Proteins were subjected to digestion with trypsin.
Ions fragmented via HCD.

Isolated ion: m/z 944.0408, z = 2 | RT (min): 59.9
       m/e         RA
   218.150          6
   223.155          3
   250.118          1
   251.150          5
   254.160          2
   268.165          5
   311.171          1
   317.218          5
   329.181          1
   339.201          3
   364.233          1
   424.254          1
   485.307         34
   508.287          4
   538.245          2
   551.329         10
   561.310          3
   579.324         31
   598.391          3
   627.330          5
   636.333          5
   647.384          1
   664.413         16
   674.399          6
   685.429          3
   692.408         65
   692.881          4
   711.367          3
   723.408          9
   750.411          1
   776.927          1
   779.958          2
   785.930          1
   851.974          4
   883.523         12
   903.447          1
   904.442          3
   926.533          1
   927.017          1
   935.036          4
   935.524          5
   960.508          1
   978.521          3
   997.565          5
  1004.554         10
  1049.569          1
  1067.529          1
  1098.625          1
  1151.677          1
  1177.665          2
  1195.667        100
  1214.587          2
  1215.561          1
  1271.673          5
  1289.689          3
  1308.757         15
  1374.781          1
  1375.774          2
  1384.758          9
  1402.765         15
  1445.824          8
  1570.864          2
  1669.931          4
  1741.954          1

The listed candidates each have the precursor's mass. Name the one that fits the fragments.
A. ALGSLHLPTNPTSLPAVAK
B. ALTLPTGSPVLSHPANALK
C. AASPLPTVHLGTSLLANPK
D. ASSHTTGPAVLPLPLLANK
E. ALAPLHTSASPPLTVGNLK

A, ALGSLHLPTNPTSLPAVAK. Matched b and y ion counts: 24 for A, 1 for B, 0 for C, 0 for D and 1 for E.

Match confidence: almost certain
Ion assignments: 1195.667 (y12); 692.408 (b7); 485.307 (y5); 579.324 (b6); 664.413 (a7); 1402.765 (b14); 1308.757 (y13); 883.523 (y9); 1004.554 (b10); 551.329 (a6); 723.408 (y14(2+)); 1384.758 (b14-H2O); 1445.824 (y14); 674.399 (b7-H2O); 218.150 (y2); 268.165 (int PAV); 935.524 (precursor-NH3(2+)); 1271.673 (b13-H2O); 636.333 (b13-H2O(2+)); 251.150 (int LH); 997.565 (y10); 317.218 (y3); 851.974 (y17(2+)); 692.881 (b14-H2O(2+)); 935.036 (precursor-H2O(2+)); 1669.931 (b17); 339.201 (int PAVA); 598.391 (y6); 561.310 (b6-H2O); 223.155 (int LH-CO); 685.429 (y7); 1289.689 (b13); 1177.665 (y12-H2O); 779.958 (y15(2+)); 1570.864 (b16); 1375.774 (a14 M+1); 1374.781 (a14); 311.171 (b4-H2O); 785.930 (b16(2+)); 424.254 (b5-H2O); 364.233 (int LHL); 750.411 (b15(2+)); 329.181 (b4); 1098.625 (y11); 776.927 (b16-H2O(2+))